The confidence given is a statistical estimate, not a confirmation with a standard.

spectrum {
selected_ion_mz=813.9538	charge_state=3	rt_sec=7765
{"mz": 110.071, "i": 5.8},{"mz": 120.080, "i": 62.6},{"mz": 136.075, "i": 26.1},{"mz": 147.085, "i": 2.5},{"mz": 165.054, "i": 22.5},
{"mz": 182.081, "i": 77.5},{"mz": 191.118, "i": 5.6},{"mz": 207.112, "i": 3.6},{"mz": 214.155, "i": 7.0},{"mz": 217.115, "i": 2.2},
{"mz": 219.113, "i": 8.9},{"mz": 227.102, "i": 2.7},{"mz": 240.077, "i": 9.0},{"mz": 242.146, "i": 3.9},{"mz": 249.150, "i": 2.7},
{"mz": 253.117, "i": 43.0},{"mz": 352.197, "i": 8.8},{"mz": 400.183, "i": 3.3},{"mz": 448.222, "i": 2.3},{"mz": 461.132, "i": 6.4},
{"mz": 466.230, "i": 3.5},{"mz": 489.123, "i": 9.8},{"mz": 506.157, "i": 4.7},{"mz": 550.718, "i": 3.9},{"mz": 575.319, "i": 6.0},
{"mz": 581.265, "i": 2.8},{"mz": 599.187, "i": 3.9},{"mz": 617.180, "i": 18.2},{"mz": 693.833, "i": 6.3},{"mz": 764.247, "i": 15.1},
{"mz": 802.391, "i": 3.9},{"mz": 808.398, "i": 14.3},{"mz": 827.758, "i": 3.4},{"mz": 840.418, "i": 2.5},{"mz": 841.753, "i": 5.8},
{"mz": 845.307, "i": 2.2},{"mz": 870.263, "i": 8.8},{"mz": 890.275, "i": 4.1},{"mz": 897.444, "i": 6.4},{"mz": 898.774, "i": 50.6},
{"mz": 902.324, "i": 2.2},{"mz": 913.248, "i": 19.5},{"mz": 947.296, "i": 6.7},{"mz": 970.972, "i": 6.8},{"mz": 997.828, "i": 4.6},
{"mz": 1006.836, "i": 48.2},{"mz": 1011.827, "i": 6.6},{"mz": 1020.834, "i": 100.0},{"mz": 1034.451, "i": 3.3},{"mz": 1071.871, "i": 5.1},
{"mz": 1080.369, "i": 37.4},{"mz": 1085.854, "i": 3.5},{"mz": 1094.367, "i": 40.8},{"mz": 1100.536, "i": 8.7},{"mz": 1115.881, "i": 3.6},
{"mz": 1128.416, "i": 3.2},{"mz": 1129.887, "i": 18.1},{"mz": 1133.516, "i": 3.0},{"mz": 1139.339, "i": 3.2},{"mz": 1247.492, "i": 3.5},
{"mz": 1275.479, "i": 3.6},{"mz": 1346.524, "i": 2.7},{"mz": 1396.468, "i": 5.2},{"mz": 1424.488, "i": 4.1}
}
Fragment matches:
y1: 182.081
y2: 253.117
y3: 400.183
b4: 489.123
b5: 617.180
b6: 764.247
b7: 913.248
b9: 1139.339
b14(2+): 841.753
b15(2+): 870.263
b16(2+): 898.774
b17(2+): 947.296
b18(2+): 1020.834
b19(2+): 1094.367
b20(2+): 1129.887
b18-H2O(2+): 1011.827
b19-NH3(2+): 1085.854
int FA-CO: 191.118
int FA: 219.113
int PE: 227.102
immonium H: 110.071
immonium F: 120.080
immonium Y: 136.075
Matches: {"SC[Methylthio]DHQFC[Methylthio]PEGAEC[Methylthio]HGGPFFAY": "99%"}
Precursor error: +2.1 ppm
Bond coverage: 12 of 20
From protein: BPTI/Kunitz inhibitor domain-containing protein (HPBE_LOCUS10356, A0A183FRB2)
Precursor neutral mass: 2438.840 Da
Order not shown by the fragments: S1-H4, P8-E9, G10-H14

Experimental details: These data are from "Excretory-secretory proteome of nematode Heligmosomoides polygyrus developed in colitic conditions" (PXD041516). The specimen is from Heligmosomoides polygyrus bakeri. L4 larvae collected 6 days post infection, cultured in vitro by sex; excretory-secretory proteins trypsin digested; LC-MS/MS on LTQ Orbitrap Elite (HCD); Mascot search against NCBInr Nematoda. Conditions of this sample: material: excretory-secretory products; time: L4 stage (6 days post infection). Digestion was done with trypsin. Instrument | LTQ Orbitrap Elite.